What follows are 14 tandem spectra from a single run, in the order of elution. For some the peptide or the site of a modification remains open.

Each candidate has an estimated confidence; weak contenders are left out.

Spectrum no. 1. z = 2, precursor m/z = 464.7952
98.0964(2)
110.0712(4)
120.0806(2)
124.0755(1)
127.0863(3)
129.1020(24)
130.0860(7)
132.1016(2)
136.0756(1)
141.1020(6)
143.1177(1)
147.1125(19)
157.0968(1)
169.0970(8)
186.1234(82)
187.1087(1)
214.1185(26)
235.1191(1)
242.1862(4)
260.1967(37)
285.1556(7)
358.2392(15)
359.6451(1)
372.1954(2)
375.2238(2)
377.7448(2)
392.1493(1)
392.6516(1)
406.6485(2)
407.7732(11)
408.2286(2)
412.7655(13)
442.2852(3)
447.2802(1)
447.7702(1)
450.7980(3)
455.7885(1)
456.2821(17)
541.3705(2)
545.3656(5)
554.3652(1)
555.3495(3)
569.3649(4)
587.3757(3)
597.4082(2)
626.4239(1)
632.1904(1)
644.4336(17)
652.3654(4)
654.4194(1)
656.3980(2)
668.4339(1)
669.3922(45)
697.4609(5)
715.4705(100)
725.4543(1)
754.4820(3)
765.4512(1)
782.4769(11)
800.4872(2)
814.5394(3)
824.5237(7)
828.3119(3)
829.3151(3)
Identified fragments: 715.4705 [y6], 186.1234 [a2], 669.3922 [b6], 260.1967 [y2], 214.1185 [b2], 129.1020 [y1-H2O], 147.1125 [y1], 456.2821 [parent-NH3^2], 358.2392 [y6^2], 782.4769 [b7], 407.7732 [y7^2], 130.0860 [y1-NH3], 697.4609 [y6-H2O], 242.1862 [y2-H2O], 652.3654 [b6-NH3], 754.4820 [a7], 814.5394 [y7], 375.2238 [y3], 455.7885 [parent-H2O^2], 554.3652 [b5], 765.4512 [b7-NH3]
Candidate: NVLVKDLK
Certainty: probable, 85%
Modified residues: none
Organism: Homo sapiens

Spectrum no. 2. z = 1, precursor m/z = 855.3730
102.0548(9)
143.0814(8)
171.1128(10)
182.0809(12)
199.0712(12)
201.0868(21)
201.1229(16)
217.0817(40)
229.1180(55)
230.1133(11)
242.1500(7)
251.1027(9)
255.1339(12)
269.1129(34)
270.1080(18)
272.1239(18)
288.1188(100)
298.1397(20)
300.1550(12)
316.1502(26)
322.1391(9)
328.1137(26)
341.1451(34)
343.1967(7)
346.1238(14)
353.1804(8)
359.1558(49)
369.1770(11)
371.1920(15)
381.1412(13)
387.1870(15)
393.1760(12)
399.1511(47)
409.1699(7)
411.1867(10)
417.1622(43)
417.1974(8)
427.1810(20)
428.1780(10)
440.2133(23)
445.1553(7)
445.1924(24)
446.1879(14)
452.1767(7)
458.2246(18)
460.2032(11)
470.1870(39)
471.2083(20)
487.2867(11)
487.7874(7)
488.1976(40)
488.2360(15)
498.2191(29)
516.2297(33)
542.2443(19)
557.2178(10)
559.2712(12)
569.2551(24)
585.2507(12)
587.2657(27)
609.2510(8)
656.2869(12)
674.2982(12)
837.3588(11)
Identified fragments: 288.1188 [int SEA], 229.1180 [b2], 359.1558 [int SEAA], 417.1622 [int ESEA], 269.1129 [y2], 516.2297 [b5], 498.2191 [b5-H2O], 587.2657 [b6], 316.1502 [b3], 328.1137 [int ESE-H2O], 445.1924 [b4], 569.2551 [b6-H2O], 427.1810 [b4-H2O], 270.1080 [int SEA-H2O], 272.1239 [int EAA], 201.1229 [a2], 488.2360 [a5], 346.1238 [int ESE], 393.1760 [y4-H2O], 182.0809 [y1], 656.2869 [b7-H2O], 559.2712 [a6], 674.2982 [b7], 837.3588 [parent-H2O], 230.1133 [int AAS], 411.1867 [y4], 251.1027 [y2-H2O], 102.0548 [Imm-E], 322.1391 [y3-H2O], 417.1974 [a4], 609.2510 [y6-H2O]
Candidate: VESEAASY
Certainty: probable, 95%
Modified residues: none
Organism: Homo sapiens

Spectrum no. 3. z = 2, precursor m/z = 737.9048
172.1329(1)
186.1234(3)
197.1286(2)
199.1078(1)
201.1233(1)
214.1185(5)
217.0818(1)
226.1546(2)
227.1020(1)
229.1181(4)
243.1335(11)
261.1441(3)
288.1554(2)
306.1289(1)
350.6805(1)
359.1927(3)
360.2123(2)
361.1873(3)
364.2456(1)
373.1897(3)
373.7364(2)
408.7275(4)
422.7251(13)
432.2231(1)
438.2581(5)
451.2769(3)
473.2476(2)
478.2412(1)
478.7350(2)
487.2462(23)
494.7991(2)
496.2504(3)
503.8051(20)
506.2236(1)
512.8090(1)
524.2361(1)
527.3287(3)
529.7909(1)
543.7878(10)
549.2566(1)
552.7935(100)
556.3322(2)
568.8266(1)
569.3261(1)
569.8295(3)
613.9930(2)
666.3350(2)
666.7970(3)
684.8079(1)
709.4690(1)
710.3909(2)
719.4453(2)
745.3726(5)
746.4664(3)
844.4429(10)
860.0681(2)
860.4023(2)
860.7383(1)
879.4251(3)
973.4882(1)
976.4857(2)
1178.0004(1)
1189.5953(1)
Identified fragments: nothing assigned
Candidate: no reliable match

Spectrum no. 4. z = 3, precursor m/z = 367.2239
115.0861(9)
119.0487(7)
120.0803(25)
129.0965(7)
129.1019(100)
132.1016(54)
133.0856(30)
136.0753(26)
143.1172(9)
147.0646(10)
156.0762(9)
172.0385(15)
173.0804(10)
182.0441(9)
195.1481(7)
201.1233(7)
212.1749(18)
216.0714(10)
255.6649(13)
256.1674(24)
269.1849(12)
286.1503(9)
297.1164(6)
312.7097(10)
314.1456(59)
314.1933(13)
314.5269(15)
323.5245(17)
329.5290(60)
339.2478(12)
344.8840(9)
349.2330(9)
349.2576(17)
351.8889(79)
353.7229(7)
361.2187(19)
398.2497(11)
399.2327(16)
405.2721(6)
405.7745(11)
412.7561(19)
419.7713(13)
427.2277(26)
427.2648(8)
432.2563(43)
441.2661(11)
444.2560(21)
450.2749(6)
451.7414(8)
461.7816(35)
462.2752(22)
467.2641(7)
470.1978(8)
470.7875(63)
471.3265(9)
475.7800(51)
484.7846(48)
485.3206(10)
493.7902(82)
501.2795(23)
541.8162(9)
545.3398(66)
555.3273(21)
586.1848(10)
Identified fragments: nothing assigned
Candidate: not identified

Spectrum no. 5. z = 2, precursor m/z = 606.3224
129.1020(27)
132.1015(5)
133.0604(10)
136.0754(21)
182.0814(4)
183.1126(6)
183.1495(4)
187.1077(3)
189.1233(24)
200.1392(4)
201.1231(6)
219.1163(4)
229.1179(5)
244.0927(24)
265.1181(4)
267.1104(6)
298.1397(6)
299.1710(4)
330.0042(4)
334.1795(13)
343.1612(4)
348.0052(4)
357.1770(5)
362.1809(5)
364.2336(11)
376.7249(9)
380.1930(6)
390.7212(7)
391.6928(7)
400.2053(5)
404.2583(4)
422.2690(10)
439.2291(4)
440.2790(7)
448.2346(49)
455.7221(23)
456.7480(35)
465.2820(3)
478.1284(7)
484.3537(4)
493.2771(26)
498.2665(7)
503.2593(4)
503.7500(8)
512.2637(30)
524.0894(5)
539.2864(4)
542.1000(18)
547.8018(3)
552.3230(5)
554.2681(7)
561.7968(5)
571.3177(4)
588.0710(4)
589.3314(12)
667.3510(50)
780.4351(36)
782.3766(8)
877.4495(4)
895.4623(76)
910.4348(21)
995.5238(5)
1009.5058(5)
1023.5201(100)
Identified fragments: 1023.5201 [b9], 895.4623 [b8], 667.3510 [b6], 448.2346 [b8^2], 780.4351 [b7], 512.2637 [b9^2], 189.1233 [y2], 244.0927 [int DQ], 334.1795 [b6^2], 503.7500 [b9-NH3^2], 390.7212 [b7^2], 554.2681 [int PRNAD], 201.1231 [int DI-CO], 229.1179 [int DI], 561.7968 [b10^2], 357.1770 [int IDQ], 995.5238 [a9], 552.3230 [b5], 343.1612 [int DQV], 299.1710 [y3-H2O], 503.2593 [b9-H2O^2], 877.4495 [b8-H2O], 439.2291 [b8-H2O^2], 183.1495 [a2]
Candidate: LPRNADIDQVA
Certainty: probable, 95%
Modified residues: none
Organism: Homo sapiens

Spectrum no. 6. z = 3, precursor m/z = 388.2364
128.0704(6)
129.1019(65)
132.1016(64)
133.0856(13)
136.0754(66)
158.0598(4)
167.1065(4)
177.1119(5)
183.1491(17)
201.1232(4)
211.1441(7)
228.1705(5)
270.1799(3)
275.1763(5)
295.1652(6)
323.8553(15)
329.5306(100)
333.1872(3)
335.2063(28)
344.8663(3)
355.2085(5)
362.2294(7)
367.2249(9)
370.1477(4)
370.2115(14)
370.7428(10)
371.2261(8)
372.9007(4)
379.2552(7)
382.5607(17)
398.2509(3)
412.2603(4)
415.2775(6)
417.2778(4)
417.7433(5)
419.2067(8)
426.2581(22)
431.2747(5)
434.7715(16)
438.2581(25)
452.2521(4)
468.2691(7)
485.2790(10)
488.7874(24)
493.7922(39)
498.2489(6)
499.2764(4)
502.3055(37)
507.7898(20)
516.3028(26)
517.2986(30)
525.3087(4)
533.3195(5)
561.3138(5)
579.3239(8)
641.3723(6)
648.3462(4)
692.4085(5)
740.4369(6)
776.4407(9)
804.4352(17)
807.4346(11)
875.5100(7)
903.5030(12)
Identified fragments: nothing assigned
Candidate: none found

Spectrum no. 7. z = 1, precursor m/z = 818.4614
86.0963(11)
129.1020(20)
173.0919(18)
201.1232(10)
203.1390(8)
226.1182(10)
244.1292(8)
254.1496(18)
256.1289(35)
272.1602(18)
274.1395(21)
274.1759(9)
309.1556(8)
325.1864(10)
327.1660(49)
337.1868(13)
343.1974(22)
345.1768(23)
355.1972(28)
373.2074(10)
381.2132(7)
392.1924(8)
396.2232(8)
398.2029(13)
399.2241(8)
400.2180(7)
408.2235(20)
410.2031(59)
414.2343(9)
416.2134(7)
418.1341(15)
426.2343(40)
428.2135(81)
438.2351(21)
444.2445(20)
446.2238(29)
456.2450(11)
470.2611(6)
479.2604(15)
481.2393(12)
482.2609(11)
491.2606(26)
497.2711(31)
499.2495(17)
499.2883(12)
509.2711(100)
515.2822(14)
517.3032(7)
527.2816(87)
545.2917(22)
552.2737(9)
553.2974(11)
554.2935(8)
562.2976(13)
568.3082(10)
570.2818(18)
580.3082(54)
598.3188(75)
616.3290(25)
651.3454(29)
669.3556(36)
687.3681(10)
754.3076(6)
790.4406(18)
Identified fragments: 527.2816 [b6-H2O], 428.2135 [b5-H2O], 598.3188 [b7-H2O], 327.1660 [b4-H2O], 669.3556 [b8-H2O], 446.2238 [b5], 616.3290 [b7], 345.1768 [b4], 545.2917 [b6], 343.1974 [int ATVA], 274.1395 [b3], 254.1496 [int ATV-H2O], 173.0919 [b2], 272.1602 [int ATV], 86.0963 [Imm-L/I], 687.3681 [b8], 373.2074 [int TATV], 226.1182 [int ATA-H2O], 274.1759 [y3], 203.1390 [y2], 244.1292 [int ATA]
Candidate: TATATVAAL
Certainty: secure, 98%
Modified residues: none

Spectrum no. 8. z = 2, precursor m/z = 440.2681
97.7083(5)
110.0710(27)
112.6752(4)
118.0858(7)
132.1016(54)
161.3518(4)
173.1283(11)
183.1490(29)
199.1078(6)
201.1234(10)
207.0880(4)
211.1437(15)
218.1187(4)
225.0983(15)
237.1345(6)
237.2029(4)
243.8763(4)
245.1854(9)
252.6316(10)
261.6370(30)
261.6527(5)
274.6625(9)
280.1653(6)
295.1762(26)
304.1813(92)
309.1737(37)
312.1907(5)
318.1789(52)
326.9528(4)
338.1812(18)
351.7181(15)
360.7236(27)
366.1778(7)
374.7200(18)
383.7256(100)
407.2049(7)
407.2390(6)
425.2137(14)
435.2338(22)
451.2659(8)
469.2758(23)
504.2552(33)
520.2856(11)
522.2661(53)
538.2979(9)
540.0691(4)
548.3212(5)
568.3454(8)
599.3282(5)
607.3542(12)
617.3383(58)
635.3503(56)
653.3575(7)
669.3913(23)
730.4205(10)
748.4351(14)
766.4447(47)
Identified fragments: 383.7256 [y7^2], 617.3383 [b6-H2O], 635.3503 [b6], 132.1016 [y1], 522.2661 [int PTVHS], 318.1789 [b6^2], 766.4447 [y7], 309.1737 [b6-H2O^2], 183.1490 [a2], 110.0710 [Imm-H], 469.2758 [y4], 669.3913 [y6], 435.2338 [int PTVH], 374.7200 [b7^2], 338.1812 [int TVH], 225.0983 [int HS], 211.1437 [b2], 748.4351 [b7], 425.2137 [int TVHS], 607.3542 [a6], 173.1283 [int TV-CO], 201.1234 [int TV], 730.4205 [b7-H2O], 245.1854 [y2], 274.6625 [b5^2], 451.2659 [y4-H2O], 568.3454 [y5], 199.1078 [int PT], 237.1345 [int VH], 548.3212 [b5], 312.1907 [b3], 207.0880 [int HS-H2O]
Candidate: LPTVHSII
Certainty: probable, 95%
Modified residues: none

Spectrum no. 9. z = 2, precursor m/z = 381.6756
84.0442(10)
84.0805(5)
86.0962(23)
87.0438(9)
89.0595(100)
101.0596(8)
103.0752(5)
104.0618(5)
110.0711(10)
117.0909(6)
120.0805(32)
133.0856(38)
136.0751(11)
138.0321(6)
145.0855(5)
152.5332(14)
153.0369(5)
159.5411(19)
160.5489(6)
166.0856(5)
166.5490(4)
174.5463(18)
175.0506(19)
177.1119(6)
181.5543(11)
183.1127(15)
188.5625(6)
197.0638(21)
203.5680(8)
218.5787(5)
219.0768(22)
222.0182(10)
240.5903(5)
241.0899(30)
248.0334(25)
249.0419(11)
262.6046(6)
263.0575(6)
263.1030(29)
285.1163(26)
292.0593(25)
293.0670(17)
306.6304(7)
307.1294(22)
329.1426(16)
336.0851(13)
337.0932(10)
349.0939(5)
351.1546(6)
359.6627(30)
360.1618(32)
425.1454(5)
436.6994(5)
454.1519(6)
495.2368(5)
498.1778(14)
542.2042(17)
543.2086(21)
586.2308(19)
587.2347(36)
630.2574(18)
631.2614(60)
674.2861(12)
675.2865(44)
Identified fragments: nothing assigned
Candidate: no reliable match

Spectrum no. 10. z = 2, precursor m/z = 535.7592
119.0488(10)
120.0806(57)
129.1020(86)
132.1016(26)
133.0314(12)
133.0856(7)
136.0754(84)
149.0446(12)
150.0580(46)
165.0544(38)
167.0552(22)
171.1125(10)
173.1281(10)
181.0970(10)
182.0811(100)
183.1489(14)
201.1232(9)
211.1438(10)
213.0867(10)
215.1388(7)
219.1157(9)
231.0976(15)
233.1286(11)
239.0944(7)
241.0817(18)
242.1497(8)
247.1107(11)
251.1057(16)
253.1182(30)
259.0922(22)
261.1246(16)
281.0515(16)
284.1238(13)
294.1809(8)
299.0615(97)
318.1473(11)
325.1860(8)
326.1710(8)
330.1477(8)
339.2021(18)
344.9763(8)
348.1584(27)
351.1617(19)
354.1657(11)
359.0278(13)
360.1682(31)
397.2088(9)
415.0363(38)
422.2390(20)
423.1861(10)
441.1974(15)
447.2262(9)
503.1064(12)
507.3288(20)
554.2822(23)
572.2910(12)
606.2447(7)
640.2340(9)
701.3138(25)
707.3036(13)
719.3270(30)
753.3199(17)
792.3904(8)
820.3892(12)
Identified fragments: nothing assigned
Candidate: no peptide assigned

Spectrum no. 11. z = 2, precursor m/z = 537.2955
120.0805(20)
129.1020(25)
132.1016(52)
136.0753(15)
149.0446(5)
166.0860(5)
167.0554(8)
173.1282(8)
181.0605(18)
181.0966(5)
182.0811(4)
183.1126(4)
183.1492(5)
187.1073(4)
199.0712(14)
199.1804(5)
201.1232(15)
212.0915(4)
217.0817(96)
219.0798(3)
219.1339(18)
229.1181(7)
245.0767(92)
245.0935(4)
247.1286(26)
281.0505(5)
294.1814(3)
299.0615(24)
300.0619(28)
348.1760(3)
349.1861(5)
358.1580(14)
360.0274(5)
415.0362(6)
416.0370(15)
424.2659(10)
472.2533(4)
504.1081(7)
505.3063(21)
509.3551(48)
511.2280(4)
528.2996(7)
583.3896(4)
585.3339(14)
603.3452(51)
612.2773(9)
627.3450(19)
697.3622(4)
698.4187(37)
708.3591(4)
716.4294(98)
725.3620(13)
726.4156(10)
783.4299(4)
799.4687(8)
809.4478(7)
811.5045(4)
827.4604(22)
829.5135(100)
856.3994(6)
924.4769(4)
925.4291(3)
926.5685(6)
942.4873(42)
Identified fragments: 829.5135 [y7], 716.4294 [y6], 217.0817 [a2], 245.0767 [b2], 132.1016 [y1], 603.3452 [y5], 942.4873 [b8], 698.4187 [y6-H2O], 247.1286 [y2], 827.4604 [b7], 627.3450 [b5], 201.1232 [int VT], 358.1580 [b3], 585.3339 [y5-H2O], 726.4156 [b6], 799.4687 [a7], 173.1282 [int VT-CO], 809.4478 [b7-H2O], 229.1181 [y2-H2O], 472.2533 [int RVTD], 811.5045 [y7-H2O], 183.1126 [int VT-H2O], 924.4769 [b8-H2O], 348.1760 [y3]
Candidate: DELLRVTDL
Certainty: probable, 95%
Modified residues: none
Organism: Homo sapiens

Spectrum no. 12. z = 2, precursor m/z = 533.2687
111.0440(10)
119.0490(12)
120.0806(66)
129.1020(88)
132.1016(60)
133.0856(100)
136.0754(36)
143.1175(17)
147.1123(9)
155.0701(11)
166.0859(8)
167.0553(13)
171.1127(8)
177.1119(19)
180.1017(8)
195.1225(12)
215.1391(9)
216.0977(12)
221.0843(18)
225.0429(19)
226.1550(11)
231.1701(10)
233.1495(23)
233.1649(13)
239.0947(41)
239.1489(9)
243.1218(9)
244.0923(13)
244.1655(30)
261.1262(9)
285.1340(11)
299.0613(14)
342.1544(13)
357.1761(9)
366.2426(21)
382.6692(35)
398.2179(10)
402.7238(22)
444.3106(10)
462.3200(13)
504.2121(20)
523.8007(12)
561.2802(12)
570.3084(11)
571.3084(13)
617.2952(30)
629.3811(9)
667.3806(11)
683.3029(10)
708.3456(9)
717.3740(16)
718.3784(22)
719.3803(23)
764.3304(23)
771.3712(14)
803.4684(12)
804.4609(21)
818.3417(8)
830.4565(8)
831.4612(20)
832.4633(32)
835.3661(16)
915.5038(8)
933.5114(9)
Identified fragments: 132.1016 [y1], 617.2952 [b5], 504.2121 [b4], 835.3661 [b7], 771.3712 [b7-CH4SO], 244.0923 [b2], 216.0977 [a2], 231.1701 [y2], 357.1761 [b3], 818.3417 [b7-NH3]
Candidate: NELM(+15.99)LMSVL
Certainty: probable, 90%
Modified residues: oxidation on M4
Organism: Homo sapiens

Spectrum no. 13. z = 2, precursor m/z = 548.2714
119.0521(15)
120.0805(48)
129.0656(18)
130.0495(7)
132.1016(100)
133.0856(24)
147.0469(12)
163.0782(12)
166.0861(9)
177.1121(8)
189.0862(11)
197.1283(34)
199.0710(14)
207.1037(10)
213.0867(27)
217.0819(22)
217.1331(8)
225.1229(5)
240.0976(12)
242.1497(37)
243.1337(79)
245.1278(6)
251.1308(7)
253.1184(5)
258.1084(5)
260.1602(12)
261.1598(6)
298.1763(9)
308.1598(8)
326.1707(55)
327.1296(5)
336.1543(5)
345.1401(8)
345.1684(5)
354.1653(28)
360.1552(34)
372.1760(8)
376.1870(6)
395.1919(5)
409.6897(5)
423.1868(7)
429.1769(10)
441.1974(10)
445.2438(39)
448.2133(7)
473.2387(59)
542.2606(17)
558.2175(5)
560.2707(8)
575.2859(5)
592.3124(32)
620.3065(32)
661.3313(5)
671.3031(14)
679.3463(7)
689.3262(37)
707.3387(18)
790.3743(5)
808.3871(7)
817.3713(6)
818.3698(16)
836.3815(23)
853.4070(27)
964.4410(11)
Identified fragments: 132.1016 [y1], 243.1337 [y2-NH3], 473.2387 [b4], 326.1707 [int PDL], 120.0805 [Imm-F], 445.2438 [a4], 242.1497 [y2-H2O], 689.3262 [b6-H2O], 360.1552 [b3], 592.3124 [a5], 620.3065 [b5], 213.0867 [int PD], 836.3815 [b7], 217.0819 [int SE], 707.3387 [b6], 818.3698 [b7-H2O], 199.0710 [int SE-H2O], 240.0976 [int EQ-H2O], 260.1602 [y2], 964.4410 [b8], 189.0862 [int SE-CO], 372.1760 [y3-NH3], 560.2707 [int PDLFS], 217.1331 [a2], 345.1401 [int SEQ], 679.3463 [a6], 808.3871 [a7], 261.1598 [int LF], 376.1870 [int DLF], 245.1278 [b2], 327.1296 [int SEQ-H2O], 258.1084 [int EQ]
Candidate: FPDLFSEQL
Certainty: probable, 95%
Modified residues: none
Organism: Homo sapiens

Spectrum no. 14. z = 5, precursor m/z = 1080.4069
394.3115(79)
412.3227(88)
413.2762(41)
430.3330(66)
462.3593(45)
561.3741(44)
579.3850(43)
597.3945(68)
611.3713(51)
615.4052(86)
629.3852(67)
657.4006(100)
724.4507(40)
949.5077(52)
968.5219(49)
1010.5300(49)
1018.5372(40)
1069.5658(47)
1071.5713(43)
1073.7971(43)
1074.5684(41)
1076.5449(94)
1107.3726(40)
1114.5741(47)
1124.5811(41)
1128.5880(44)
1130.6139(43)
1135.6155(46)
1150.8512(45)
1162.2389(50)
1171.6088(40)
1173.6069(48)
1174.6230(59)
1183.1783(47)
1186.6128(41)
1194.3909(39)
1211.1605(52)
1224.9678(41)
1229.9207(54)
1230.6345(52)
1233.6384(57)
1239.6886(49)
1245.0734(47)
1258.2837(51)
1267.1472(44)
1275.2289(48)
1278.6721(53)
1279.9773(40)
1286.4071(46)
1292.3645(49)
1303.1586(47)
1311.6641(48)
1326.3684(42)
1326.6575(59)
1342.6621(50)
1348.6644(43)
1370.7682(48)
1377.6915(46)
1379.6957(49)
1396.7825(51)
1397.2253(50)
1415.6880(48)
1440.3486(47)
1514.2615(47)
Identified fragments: nothing assigned
Candidate: no reliable match

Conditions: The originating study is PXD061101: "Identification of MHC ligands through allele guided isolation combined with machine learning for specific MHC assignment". The sample is from Homo sapiens. Sample details: strain: LP-1; material: cell line MHC class I immunopeptides; extract: sequential acetonitrile elution (mix). Was there a digestion step? No, the peptides were measured without protease treatment. Acquisition: HCD on Q Exactive.